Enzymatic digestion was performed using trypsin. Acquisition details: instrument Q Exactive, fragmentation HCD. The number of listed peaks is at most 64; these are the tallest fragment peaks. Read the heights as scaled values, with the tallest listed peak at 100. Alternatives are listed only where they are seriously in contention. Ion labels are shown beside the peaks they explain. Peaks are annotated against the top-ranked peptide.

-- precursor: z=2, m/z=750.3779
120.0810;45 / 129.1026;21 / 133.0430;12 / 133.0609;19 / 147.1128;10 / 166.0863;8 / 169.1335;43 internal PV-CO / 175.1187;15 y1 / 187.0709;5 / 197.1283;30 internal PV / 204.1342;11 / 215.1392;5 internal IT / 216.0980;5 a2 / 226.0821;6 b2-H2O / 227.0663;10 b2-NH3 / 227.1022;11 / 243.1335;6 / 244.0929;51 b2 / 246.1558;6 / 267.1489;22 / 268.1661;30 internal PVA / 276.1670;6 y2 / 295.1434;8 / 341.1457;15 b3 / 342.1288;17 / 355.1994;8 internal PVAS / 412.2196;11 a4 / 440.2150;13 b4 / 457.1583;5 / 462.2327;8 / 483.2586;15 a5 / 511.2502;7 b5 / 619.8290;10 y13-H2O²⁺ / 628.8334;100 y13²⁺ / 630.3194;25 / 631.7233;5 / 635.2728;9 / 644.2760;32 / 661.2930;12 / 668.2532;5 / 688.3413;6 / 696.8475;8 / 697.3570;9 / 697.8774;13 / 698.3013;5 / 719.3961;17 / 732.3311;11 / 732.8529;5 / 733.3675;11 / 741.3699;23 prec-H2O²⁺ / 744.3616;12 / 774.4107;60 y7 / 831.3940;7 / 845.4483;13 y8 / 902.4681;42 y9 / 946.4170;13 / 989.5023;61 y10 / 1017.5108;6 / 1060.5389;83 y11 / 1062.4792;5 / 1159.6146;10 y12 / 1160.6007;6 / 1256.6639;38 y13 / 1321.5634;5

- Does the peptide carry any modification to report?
  No, none to report.

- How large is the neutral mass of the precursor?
  1498.741 Da, which is the difference m/z − 1.00728 multiplied by 2.

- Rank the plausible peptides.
  DQPVASGAPNSSITR (confidence 99%)

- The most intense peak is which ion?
  The ion at m/z 628.8334 is y13²⁺, corresponding to the last 13 residues (PVASGAPNSSITR), charge 2+.

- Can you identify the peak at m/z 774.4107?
  m/z 774.4107 corresponds to y7, i.e. the last 7 residues (PNSSITR), charge 1+.

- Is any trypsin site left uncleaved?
  No, none.

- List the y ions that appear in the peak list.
  y1, y2, y7, y8, y9, y10, y11, y12 and y13.